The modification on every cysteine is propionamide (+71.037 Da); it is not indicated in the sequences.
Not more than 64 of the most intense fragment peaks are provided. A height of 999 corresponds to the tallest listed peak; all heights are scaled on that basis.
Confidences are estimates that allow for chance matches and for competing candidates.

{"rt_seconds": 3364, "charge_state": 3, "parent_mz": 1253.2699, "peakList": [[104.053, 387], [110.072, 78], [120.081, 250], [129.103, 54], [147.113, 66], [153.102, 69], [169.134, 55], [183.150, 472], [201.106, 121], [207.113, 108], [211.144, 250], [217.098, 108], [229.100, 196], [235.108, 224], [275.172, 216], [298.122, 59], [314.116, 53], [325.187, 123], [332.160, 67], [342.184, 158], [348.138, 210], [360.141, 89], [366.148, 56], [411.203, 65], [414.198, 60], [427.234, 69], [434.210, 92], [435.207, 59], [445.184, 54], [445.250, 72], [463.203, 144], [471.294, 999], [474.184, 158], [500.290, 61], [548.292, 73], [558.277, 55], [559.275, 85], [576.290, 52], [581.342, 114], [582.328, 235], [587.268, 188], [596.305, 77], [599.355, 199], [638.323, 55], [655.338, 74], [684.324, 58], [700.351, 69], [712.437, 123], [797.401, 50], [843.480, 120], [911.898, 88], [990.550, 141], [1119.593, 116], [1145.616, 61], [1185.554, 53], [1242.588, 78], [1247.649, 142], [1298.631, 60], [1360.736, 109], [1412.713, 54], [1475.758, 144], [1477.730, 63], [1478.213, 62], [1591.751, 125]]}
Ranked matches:
1. FSMPLPMMNIINGGEHADNNVDIQEFMIQPVGAK (99%)
Modified residues: none
Formula: C164H257N43O50S4
Calculated mass: 3756.7772 Da
Mass error: +2.8 ppm
Intensity explained: 80%
Cleavages seen: 17 of 33
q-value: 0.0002
Precursor neutral mass: 3756.788 Da
Residues the ladder does not order: F1-S2, P6-M7, M8-I10, I11-V21, P30-V31, G32-A33
Marked peaks:
ion	m/z
M immonium	104.053
H immonium	110.072
F immonium	120.081
y1-H2O	129.103
y1	147.113
internal PL-CO	183.150
internal MP-CO	201.106
a2	207.113
internal PL	211.144
b2-H2O	217.098
internal MP	229.100
b2	235.108
y3	275.172
internal QPV	325.187
internal MPL	342.184
b3-H2O	348.138
internal PMM	360.141
b3	366.148
a4	435.207
b4	463.203
y5	471.294
internal PMMN	474.184
a5	548.292
b5-H2O	558.277
b5	576.290
y6-NH3	582.328
internal PMMNI	587.268
y6	599.355
internal PLPMMN	684.324
internal PMMNII	700.351
y7	712.437
y8	843.480
y9	990.550
y10	1119.593
y11	1247.649
y24²⁺	1298.631
y12	1360.736
y13	1475.758
y27²⁺	1477.730
y29²⁺	1591.751

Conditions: The proteins underwent trypsin digestion. What were the spectra measured on? Q Exactive.